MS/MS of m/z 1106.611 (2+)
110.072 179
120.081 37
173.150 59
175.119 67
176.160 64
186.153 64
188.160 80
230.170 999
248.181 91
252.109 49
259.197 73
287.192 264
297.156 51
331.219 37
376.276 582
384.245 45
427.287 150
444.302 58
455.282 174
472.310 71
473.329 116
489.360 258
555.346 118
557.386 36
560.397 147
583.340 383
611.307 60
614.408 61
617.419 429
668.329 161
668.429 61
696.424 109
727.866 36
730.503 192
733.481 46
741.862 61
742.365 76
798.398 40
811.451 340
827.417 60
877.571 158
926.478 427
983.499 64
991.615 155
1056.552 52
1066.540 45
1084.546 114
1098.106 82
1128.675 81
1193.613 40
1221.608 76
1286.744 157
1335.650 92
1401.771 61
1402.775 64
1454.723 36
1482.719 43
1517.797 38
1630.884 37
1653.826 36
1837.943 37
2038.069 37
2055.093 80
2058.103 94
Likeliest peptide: (+229.16)-GPAQLDDGTHNFLGALK(+229.16)
Assignment confidence: 0.99
Matched intensity: 84% | Observed mass: 2211.207 Da | Order taken from the database: none
What each peak is: 110.072: Imm-H, 120.081: Imm-F, 230.170: intact tag, 252.109: internal HN, 259.197: a1, 287.192: b1, 297.156: internal PAQ, 376.276: y1, 384.245: b2, 427.287: a3, 455.282: b3, 489.360: y2, 555.346: a4, 560.397: y3, 583.340: b4, 611.307: b10++, 617.419: y4, 668.329: b11++, 668.429: a5, 696.424: b5, 730.503: y5, 741.862: b12++, 742.365: b12++ isotope, 798.398: b13++, 811.451: b6, 877.571: y6, 926.478: b7, 983.499: b8, 991.615: y7, 1056.552: a9, 1066.540: b9-H2O, 1084.546: b9, 1098.106: prec-NH3++, 1128.675: y8, 1193.613: a10, 1221.608: b10, 1286.744: y10, 1335.650: b11, 1401.771: y11, 1402.775: y11 isotope, 1454.723: a12, 1482.719: b12

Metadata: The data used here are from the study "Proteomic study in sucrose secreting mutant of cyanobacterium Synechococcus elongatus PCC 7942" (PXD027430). Organism: Synechococcus elongatus PCC 7942 = FACHB-805. Experimental condition: strain: PCC 7942. Digestion enzyme: trypsin. Acquisition was done on Q Exactive HF.